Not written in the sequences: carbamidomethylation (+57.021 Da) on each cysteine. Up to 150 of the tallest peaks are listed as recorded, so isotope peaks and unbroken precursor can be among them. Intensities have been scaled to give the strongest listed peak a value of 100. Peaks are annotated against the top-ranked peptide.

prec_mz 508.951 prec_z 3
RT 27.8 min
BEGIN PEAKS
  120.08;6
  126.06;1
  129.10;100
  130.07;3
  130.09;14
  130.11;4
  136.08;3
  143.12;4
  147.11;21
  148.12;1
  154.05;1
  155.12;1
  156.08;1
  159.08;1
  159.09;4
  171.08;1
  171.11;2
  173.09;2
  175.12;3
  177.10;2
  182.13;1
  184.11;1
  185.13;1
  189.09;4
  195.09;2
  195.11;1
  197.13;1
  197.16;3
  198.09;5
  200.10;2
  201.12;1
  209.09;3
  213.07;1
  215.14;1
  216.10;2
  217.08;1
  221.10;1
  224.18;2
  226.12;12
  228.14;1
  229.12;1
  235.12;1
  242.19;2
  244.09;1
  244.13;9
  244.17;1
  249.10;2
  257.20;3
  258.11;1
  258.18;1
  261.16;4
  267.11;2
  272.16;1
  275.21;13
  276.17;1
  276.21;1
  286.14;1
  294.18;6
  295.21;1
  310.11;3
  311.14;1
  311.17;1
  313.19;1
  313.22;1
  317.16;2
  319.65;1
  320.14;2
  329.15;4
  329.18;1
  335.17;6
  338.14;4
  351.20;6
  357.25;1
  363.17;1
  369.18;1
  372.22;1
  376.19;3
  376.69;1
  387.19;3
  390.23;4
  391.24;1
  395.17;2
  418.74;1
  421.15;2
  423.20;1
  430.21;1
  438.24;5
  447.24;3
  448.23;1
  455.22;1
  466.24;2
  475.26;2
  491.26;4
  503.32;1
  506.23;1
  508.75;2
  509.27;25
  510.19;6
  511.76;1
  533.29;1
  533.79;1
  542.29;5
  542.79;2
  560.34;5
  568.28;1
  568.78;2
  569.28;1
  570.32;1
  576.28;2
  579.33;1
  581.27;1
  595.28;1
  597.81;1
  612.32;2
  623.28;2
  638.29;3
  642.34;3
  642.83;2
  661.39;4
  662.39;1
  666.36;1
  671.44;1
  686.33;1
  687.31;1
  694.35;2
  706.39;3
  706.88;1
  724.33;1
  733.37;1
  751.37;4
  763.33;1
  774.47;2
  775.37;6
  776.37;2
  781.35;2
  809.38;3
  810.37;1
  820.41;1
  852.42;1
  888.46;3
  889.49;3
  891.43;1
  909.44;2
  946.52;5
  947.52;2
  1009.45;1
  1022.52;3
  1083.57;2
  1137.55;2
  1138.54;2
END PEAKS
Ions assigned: y1+ (147.11), y2+ (275.21), y3+ (390.23), y4+ (503.32), y5+ (560.34), y6+ (661.39), y7+ (774.47), y8+ (889.49), y9+ (946.52), y10+ (1083.57), y10++ (542.29), y12++ (642.34), y13++ (706.39), b2+ (242.19), b3+ (313.22), b5+ (579.33), b7+ (751.37), b7++ (376.19), b10+ (1022.52), b10++ (511.76), y1-H2O+ (129.10), y1-NH3+ (130.09), y2-H2O+ (257.20), y2-NH3+ (258.18), y3-H2O+ (372.22), y5-NH3++ (272.16), y10-H2O++ (533.29), y11-H2O++ (597.81), b2-H2O+ (224.18), b3-H2O+ (295.21), b7-H2O+ (733.37), internal GDL (286.14), internal HGD (310.11), internal KAE-H2O (311.17), internal AEH-H2O (320.14), internal KAE (329.18), internal AEH (338.14), internal GDLT (387.19), internal AEHG (395.17), internal HGDL (423.20), internal KAEH (466.24), y1-H2O+ isotope (130.11), y1+ isotope (148.12), y2+ isotope (276.21), b7++ isotope (376.69), y3+ isotope (391.24), y10-H2O++ isotope (533.79), y10++ isotope (542.79), y12++ isotope (642.83), y6+ isotope (662.39), y9+ isotope (947.52)
Putative peptide: IKAEHGDLTGIDKK (0.99)
Modified residues: none
Chemical formula: C66H113N19O22
Share of listed intensity explained: 52%
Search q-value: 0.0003
Protein match: Phospholipid/glycerol acyltransferase domain-containing protein (TDE_2222, Q73KJ6)
Protein's organism: Treponema denticola
Residues whose order the peaks leave open: none

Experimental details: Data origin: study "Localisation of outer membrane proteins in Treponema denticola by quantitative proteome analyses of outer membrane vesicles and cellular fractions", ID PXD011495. Taxonomy: Treponema denticola ATCC 35405. Sample conditions: strain: ATCC 35405. Protease used: trypsin. Acquisition details: instrument Q Exactive, fragmentation HCD.